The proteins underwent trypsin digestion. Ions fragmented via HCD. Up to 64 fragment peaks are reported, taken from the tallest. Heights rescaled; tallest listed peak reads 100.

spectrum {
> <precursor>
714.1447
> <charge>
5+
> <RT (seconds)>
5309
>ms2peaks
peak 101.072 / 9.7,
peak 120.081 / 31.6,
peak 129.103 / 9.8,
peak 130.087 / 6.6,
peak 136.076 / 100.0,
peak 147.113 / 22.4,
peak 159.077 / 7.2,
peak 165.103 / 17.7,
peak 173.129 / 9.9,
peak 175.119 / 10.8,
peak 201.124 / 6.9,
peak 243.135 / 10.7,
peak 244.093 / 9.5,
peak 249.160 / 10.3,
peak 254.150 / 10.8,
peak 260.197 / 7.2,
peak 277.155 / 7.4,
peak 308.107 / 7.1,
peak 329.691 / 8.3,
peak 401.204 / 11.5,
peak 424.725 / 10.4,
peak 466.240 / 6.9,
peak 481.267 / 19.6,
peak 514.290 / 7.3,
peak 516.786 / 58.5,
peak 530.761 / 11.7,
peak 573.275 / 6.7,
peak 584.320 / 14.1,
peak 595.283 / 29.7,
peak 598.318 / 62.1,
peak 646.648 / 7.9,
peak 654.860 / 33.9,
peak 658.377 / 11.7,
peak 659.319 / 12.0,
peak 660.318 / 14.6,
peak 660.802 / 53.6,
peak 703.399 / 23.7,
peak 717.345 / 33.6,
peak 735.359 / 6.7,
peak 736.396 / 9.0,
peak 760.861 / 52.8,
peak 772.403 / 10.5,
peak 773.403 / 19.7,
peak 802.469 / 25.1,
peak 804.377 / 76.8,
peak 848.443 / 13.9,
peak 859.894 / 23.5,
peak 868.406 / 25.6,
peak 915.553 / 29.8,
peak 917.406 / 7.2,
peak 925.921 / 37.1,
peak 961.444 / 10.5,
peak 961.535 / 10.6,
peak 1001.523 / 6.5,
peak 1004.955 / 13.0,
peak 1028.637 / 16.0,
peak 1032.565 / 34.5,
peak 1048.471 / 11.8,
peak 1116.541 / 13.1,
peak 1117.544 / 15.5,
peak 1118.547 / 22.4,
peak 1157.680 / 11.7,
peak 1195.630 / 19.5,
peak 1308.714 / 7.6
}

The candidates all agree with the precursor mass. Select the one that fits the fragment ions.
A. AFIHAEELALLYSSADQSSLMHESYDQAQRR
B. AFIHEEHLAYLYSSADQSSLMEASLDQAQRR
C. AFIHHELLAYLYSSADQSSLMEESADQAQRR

C; AFIHHELLAYLYSSADQSSLMEESADQAQRR. Counting the matched b and y ions gives 4 for A, 6 for B and 28 for C.

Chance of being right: 99%
Peak identities:
  101.072 imm Q
  120.081 imm F
  136.076 imm Y
  159.077 SA internal
  173.129 SL-28 internal
  175.119 y(1)
  201.124 SL internal
  243.135 EL internal
  244.093 DQ internal
  249.160 YL-28 internal
  277.155 YL internal
  329.691 y(5)^2+
  424.725 b(7)^2+
  466.240 y(8)^2+
  481.267 b(8)^2+
  516.786 b(9)^2+
  530.761 y(9)^2+
  595.283 y(10)^2+
  598.318 b(10)^2+
  654.860 b(11)^2+
  658.377 y(5)
  660.802 y(11)^2+
  717.345 y(12)^2+
  735.359 b(6)
  736.396 b(12)^2+
  760.861 y(13)^2+
  773.403 y(6)
  804.377 y(14)^2+
  848.443 b(7)
  859.894 y(15)-17^2+
  868.406 y(15)^2+
  917.406 y(16)-17^2+
  925.921 y(16)^2+
  961.444 y(17)^2+
  961.535 b(8)
  1004.955 y(18)^2+
  1032.565 b(9)
  1048.471 y(19)^2+
  1195.630 b(10)
  1308.714 b(11)